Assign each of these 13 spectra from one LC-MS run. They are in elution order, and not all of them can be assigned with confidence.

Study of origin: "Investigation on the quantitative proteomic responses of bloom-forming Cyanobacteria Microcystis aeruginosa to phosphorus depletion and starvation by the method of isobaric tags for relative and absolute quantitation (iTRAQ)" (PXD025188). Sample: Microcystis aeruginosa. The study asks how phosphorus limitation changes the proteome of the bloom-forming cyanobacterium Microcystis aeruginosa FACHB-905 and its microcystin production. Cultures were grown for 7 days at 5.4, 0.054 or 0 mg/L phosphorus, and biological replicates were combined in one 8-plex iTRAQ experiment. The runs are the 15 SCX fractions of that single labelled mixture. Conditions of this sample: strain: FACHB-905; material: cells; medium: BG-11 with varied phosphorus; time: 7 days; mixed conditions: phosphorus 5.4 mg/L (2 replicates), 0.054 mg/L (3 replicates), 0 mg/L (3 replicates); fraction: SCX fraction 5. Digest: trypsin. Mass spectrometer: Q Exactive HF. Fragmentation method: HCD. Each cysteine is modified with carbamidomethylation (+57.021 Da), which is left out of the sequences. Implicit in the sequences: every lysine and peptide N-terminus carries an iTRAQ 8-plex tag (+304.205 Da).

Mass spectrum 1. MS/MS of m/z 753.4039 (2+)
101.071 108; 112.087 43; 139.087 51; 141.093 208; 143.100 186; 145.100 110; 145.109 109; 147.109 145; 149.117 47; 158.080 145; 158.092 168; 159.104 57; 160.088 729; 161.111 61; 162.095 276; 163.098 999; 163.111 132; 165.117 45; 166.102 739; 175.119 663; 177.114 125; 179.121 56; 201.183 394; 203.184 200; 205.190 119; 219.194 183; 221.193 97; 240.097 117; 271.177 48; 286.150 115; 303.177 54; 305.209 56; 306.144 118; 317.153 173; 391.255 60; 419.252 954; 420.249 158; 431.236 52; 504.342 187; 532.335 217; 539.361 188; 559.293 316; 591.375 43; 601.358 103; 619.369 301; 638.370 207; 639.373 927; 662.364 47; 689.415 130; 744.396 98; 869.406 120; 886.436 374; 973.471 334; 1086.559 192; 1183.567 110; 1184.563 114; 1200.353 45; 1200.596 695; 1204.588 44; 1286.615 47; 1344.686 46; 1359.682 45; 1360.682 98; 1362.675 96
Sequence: NLSPTEQQQR with an M+1 precursor (prob. 0.99)
PTMs: only the fixed ones
Theoretical neutral mass: 1503.7948 Da
Bonds covered: 7 of 9
Neutral mass: 1504.793 Da (M+1 peak)
Order taken from the database: P4-E6
Annotated peaks:
m/z 101.07: imm. Q
m/z 112.09: imm. R-NH3
m/z 158.09: y1-NH3
m/z 175.12: y1
m/z 286.15: y2-NH3
m/z 303.18: y2
m/z 391.26: a1
m/z 419.25: b1
m/z 431.24: y3
m/z 504.34: a2
m/z 532.34: b2
m/z 559.29: y4
m/z 591.38: a3
m/z 601.36: b3-H2O
m/z 619.37: b3
m/z 744.40: precursor-NH3 2+
m/z 869.41: y7-NH3
m/z 886.44: y7
m/z 973.47: y8
m/z 1086.56: y9

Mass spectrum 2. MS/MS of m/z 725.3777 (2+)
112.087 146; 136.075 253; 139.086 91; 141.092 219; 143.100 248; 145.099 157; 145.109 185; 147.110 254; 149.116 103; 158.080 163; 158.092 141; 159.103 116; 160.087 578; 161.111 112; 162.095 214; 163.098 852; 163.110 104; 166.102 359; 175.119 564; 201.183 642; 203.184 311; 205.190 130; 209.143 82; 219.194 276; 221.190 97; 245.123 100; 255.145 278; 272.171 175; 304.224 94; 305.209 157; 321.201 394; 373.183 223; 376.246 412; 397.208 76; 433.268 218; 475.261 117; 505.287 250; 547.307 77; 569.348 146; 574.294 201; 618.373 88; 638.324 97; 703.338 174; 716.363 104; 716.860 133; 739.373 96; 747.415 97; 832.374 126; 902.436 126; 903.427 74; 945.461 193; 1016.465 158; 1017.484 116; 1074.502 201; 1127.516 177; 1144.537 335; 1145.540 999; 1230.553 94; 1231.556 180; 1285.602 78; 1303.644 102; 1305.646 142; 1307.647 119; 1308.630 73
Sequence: QNYTYAAASR with an M+1 precursor (prob. 0.90)
PTMs: only the fixed ones
Theoretical neutral mass: 1447.7362 Da
Bonds covered: 6 of 9
Neutral mass: 1448.741 Da (M+1 peak)
Order taken from the database: A6-S9
Annotated peaks:
m/z 112.09: imm. R-NH3
m/z 136.08: imm. Y
m/z 158.09: y1-NH3
m/z 175.12: y1
m/z 245.12: y2-NH3
m/z 433.27: b1
m/z 475.26: y5
m/z 547.31: b2
m/z 638.32: y6
m/z 716.36: precursor-NH3 2+
m/z 716.86: precursor-NH3 2+ isotope
m/z 739.37: y7
m/z 902.44: y8

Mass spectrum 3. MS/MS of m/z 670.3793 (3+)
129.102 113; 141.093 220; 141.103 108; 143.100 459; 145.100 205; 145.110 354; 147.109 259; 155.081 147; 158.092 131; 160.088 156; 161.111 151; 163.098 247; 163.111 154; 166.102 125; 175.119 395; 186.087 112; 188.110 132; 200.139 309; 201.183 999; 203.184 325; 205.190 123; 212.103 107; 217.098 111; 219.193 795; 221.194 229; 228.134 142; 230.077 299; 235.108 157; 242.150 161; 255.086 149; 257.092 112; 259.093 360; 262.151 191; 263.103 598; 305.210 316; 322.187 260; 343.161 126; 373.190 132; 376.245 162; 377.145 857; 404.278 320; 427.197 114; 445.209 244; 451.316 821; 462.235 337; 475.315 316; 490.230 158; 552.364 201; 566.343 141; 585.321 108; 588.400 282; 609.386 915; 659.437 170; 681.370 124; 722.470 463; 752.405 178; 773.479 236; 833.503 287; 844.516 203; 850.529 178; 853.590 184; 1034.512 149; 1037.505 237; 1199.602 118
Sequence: VALANAPGTGVADDK with an M+2 precursor (prob. 0.99)
PTMs: only the fixed ones
Theoretical neutral mass: 2006.1258 Da
Bonds covered: 10 of 14
Neutral mass: 2008.116 Da (M+2 peak)
Order taken from the database: P7-V11
Annotated peaks:
m/z 305.21: whole tag
m/z 404.28: b1
m/z 451.32: y1
m/z 475.32: b2
m/z 566.34: y2
m/z 588.40: b3
m/z 659.44: b4
m/z 681.37: y3
m/z 752.41: y4
m/z 773.48: b5
m/z 844.52: b6

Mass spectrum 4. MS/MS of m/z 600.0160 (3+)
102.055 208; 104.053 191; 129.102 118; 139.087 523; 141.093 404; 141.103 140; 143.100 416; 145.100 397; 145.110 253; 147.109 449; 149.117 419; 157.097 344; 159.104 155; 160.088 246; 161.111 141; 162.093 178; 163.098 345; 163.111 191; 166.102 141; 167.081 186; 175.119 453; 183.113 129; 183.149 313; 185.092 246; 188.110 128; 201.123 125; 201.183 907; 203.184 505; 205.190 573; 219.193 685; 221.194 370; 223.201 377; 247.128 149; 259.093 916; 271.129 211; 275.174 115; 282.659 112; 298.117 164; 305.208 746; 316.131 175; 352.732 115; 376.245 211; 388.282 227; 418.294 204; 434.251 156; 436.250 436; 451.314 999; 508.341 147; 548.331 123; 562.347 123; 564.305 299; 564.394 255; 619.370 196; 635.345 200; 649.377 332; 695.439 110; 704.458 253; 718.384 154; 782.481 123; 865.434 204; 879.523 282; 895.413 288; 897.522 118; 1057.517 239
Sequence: MQATEPILTGK with an M+1 precursor (prob. 0.99)
PTMs: only the fixed ones
Theoretical neutral mass: 1796.0327 Da
Bonds covered: 6 of 10
Neutral mass: 1797.026 Da (M+1 peak)
Order taken from the database: T4-E5, P6-T9
Annotated peaks:
m/z 102.06: imm. E
m/z 104.05: imm. M
m/z 305.21: whole tag
m/z 352.73: y4-H2O 2+
m/z 436.25: b1
m/z 451.31: y1
m/z 508.34: y2
m/z 564.31: b2
m/z 635.35: b3
m/z 704.46: y4-H2O
m/z 718.38: b4-H2O
m/z 865.43: b5

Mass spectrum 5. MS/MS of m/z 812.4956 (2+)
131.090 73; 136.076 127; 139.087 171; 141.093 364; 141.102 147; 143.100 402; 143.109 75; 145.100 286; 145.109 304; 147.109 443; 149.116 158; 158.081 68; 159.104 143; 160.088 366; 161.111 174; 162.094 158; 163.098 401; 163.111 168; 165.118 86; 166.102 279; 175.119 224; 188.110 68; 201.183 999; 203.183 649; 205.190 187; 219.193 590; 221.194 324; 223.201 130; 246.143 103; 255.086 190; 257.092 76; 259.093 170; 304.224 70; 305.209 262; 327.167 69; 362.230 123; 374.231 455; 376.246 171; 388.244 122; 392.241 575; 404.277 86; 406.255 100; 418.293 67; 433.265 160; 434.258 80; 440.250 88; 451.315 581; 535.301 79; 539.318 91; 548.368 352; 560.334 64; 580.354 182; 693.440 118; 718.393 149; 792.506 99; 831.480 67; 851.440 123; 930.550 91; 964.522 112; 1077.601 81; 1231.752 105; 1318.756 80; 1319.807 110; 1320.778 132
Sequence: SPATGIVIEK with an M+1 precursor (prob. 0.99)
PTMs: only the fixed ones
Theoretical neutral mass: 1621.9864 Da
Bonds covered: 7 of 9
Neutral mass: 1622.977 Da (M+1 peak)
Order taken from the database: P2-A3, T4-G5
Annotated peaks:
m/z 305.21: whole tag
m/z 392.24: b1
m/z 451.32: y1
m/z 560.33: b3
m/z 580.35: y2
m/z 693.44: y3
m/z 718.39: b5
m/z 792.51: y4
m/z 831.48: b6
m/z 930.55: b7
m/z 1231.75: y9

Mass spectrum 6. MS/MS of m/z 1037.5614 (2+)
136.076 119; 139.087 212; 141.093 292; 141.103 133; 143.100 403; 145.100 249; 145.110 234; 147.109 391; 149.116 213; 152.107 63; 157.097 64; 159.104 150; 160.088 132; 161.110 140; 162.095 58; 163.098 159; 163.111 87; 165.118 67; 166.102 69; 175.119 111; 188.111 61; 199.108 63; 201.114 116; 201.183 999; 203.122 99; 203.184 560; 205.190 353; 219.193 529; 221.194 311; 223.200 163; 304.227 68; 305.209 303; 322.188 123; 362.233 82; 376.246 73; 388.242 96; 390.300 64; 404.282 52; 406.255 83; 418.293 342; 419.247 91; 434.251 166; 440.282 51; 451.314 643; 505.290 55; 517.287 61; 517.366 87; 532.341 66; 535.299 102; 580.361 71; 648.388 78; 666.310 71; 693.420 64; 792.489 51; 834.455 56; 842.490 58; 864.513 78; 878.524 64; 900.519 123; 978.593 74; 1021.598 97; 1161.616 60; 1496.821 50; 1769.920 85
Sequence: TELGQ(+0.98)QAQAYVEK (prob. 0.70); alternatively TELGQQAQ(+0.98)AYVEK (prob. 0.05)
Neutral mass: 2073.108 Da
Annotated peaks under the best match:
m/z 136.08: imm. Y
m/z 406.26: b1
m/z 451.31: y1
m/z 517.29: b2-H2O
m/z 535.30: b2
m/z 580.36: y2
m/z 648.39: b3
m/z 834.46: b5
m/z 842.49: y4
m/z 1161.62: b8

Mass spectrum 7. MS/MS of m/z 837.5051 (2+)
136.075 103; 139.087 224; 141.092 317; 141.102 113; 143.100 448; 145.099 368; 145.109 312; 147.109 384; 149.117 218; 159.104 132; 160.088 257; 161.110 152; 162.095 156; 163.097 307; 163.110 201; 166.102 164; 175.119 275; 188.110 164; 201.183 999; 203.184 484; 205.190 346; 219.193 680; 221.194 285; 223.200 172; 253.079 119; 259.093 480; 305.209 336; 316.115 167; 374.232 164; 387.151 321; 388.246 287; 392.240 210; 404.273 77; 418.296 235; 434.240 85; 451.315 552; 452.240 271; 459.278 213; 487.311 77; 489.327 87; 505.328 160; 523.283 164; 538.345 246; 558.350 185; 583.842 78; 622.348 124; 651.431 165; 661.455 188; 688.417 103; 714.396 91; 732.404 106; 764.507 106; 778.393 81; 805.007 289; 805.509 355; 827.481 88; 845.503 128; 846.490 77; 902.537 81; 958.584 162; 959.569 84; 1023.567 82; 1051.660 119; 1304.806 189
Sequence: M(+15.99)AVSSIILSK with an M+1 precursor (prob. 0.85)
PTMs: oxidation on M1
Theoretical neutral mass: 1672.0055 Da
Bonds covered: 7 of 9
Neutral mass: 1672.996 Da (M+1 peak)
Order taken from the database: S4-I6
Annotated peaks:
m/z 305.21: whole tag
m/z 451.32: y1
m/z 452.24: b1
m/z 523.28: b2
m/z 538.35: y2
m/z 558.35: b3-CH4SO
m/z 622.35: b3
m/z 651.43: y3
m/z 764.51: y4
m/z 778.39: b5-H2O
m/z 805.01: precursor-CH4SO 2+
m/z 805.51: precursor-CH4SO 2+ isotope
m/z 845.50: b6-CH4SO
m/z 958.58: b7-CH4SO
m/z 1051.66: y7

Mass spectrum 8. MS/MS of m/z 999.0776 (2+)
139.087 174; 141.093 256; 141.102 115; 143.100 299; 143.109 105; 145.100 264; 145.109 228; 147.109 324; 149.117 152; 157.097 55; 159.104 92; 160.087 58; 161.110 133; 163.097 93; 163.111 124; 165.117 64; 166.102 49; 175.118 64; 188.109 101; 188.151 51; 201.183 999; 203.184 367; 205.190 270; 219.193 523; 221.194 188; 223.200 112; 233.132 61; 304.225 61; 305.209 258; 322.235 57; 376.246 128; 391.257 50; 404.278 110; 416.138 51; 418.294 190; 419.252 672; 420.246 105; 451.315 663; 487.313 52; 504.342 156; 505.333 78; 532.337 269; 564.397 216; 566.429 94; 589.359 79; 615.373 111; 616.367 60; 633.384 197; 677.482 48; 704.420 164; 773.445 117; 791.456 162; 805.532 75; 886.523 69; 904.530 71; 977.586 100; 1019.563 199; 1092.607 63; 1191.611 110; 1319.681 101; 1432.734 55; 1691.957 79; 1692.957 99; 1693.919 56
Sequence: NLTASIDGN(+0.98)QILK with an M+1 precursor (prob. 0.90)
PTMs: deamidation on N9
Theoretical neutral mass: 1995.1462 Da
Bonds covered: 11 of 12
Neutral mass: 1996.141 Da (M+1 peak)
Order taken from the database: G8-N9
Annotated peaks:
m/z 305.21: whole tag
m/z 391.26: a1
m/z 416.14: int DGN(+0.98)Q
m/z 419.25: b1
m/z 451.32: y1
m/z 504.34: a2
m/z 532.34: b2
m/z 564.40: y2
m/z 615.37: b3-H2O
m/z 633.38: b3
m/z 677.48: y3
m/z 704.42: b4
m/z 773.45: b5-H2O
m/z 791.46: b5
m/z 805.53: y4
m/z 886.52: b6-H2O
m/z 904.53: b6
m/z 977.59: y6
m/z 1019.56: b7
m/z 1092.61: y7
m/z 1191.61: b9
m/z 1319.68: b10
m/z 1432.73: b11

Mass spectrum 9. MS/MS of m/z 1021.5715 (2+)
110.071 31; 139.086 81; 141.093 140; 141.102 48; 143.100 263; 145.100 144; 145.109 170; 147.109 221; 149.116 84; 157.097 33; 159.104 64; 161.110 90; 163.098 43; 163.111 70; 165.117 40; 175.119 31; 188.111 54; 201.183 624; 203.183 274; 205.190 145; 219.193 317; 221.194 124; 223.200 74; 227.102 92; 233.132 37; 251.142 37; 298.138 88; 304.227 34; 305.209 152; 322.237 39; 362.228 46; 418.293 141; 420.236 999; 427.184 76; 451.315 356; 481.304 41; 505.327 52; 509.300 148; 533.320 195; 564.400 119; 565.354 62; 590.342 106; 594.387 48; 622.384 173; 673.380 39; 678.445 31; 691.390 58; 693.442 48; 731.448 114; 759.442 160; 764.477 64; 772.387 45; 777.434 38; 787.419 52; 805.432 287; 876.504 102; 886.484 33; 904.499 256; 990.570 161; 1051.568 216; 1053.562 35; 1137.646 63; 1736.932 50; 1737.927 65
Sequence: DIGTNVFPEAELK with an M+1 precursor (prob. 0.99)
PTMs: only the fixed ones
Theoretical neutral mass: 2040.1353 Da
Bonds covered: 11 of 12
Neutral mass: 2041.128 Da (M+1 peak)
Order taken from the database: P8-E9
Annotated peaks:
m/z 298.14: int PEA
m/z 305.21: whole tag
m/z 420.24: b1
m/z 451.32: y1
m/z 505.33: a2
m/z 533.32: b2
m/z 564.40: y2
m/z 590.34: b3
m/z 673.38: b4-H2O
m/z 691.39: b4
m/z 693.44: y3
m/z 764.48: y4
m/z 777.43: a5
m/z 787.42: b5-H2O
m/z 805.43: b5
m/z 876.50: a6
m/z 886.48: b6-H2O
m/z 904.50: b6
m/z 990.57: y6
m/z 1051.57: b7
m/z 1137.65: y7

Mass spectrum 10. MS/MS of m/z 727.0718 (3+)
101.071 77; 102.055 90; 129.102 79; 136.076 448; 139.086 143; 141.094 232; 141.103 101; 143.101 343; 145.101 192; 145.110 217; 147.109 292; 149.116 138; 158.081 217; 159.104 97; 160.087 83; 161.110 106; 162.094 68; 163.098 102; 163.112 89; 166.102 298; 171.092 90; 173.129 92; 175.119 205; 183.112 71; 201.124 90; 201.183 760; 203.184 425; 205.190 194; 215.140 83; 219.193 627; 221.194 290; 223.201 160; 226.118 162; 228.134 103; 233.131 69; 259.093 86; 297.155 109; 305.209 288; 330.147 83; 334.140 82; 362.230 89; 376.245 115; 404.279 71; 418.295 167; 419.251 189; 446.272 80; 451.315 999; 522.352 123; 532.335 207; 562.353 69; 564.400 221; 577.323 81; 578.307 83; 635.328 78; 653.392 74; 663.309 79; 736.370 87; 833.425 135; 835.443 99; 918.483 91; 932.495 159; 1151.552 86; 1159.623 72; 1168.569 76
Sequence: SNETVTYSLESVLK with an M+1 precursor (prob. 0.70)
Neutral mass: 2178.194 Da (M+1 peak)
Annotated peaks:
m/z 102.06: imm. E
m/z 136.08: imm. Y
m/z 305.21: whole tag
m/z 451.32: y1
m/z 564.40: y2
m/z 635.33: b3
m/z 736.37: b4
m/z 835.44: b5
m/z 918.48: b6-H2O
m/z 1168.57: b8-H2O

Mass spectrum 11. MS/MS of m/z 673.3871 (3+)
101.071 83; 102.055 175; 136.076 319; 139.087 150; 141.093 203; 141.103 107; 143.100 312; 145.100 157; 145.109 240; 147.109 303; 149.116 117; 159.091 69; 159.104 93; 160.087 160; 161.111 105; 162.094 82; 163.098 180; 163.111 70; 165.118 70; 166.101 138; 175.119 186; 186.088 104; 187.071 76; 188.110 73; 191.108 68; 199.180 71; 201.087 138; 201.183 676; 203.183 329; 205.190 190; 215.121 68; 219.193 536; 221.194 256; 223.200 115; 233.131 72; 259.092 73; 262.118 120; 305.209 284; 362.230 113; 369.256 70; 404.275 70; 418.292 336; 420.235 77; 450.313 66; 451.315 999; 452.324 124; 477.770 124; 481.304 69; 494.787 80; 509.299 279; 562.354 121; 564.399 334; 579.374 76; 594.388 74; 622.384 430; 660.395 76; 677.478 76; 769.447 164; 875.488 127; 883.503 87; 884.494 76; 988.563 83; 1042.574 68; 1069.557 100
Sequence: GFIFNADAEALIK with an M+1 precursor (prob. 0.99)
PTMs: only the fixed ones
Theoretical neutral mass: 2016.1505 Da
Bonds covered: 9 of 12
Neutral mass: 2017.139 Da (M+1 peak)
Order taken from the database: A6-D7, A8-A10
Annotated peaks:
m/z 102.06: imm. E
m/z 305.21: whole tag
m/z 362.23: b1
m/z 451.32: y1
m/z 481.30: a2
m/z 509.30: b2
m/z 564.40: y2
m/z 594.39: a3
m/z 622.38: b3
m/z 677.48: y3
m/z 769.45: b4
m/z 883.50: b5
m/z 1069.56: b7

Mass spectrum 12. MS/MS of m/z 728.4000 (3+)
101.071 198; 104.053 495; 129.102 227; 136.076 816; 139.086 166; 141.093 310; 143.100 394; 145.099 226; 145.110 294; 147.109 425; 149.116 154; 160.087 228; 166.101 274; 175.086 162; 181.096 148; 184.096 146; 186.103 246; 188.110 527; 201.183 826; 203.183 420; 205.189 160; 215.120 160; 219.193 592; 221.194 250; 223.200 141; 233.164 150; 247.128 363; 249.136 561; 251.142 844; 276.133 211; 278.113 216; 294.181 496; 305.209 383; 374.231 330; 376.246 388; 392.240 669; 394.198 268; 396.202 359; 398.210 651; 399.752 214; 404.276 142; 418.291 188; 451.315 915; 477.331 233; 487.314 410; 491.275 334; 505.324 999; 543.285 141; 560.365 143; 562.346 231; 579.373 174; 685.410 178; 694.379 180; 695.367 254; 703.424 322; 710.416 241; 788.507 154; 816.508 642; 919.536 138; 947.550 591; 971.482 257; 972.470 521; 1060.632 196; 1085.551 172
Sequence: AN(+0.98)GFYNIFQLMQK (prob. 0.70)
Neutral mass: 2182.178 Da
Annotated peaks:
m/z 101.07: imm. Q
m/z 104.05: imm. M
m/z 136.08: imm. Y
m/z 305.21: whole tag
m/z 376.25: b1
m/z 451.32: y1
m/z 491.28: b2
m/z 562.35: y2-NH3
m/z 579.37: y2
m/z 695.37: b4
m/z 710.42: y3
m/z 972.47: b6
m/z 1085.55: b7

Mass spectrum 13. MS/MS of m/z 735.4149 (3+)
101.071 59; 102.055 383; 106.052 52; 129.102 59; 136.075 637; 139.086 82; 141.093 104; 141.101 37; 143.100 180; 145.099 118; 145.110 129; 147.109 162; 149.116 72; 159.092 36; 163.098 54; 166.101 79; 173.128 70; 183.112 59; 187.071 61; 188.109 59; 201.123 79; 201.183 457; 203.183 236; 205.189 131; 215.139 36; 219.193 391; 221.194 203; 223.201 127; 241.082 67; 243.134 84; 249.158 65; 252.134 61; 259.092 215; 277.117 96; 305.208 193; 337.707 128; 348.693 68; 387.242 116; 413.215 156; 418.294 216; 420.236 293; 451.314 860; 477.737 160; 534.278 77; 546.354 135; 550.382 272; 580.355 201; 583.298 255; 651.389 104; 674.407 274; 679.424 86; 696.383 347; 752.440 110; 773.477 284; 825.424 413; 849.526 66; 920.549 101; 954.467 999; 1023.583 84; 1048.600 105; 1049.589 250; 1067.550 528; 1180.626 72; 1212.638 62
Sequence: DYLEELLSSLGEVK with an M+1 precursor (prob. 0.99)
PTMs: only the fixed ones
Theoretical neutral mass: 2202.2245 Da
Bonds covered: 11 of 13
Neutral mass: 2203.223 Da (M+1 peak)
Order taken from the database: L10-G11
Annotated peaks:
m/z 102.06: imm. E
m/z 136.08: imm. Y
m/z 173.13: int LS-CO
m/z 183.11: int LS-H2O
m/z 187.07: int GE
m/z 201.12: int LS
m/z 215.14: int LE-CO
m/z 241.08: int EE-H2O
m/z 243.13: int LE
m/z 259.09: int EE
m/z 305.21: whole tag
m/z 420.24: b1
m/z 451.31: y1
m/z 550.38: y2
m/z 583.30: b2
m/z 679.42: y3
m/z 696.38: b3
m/z 825.42: b4
m/z 849.53: y5
m/z 954.47: b5
m/z 1023.58: y7
m/z 1067.55: b6
m/z 1180.63: b7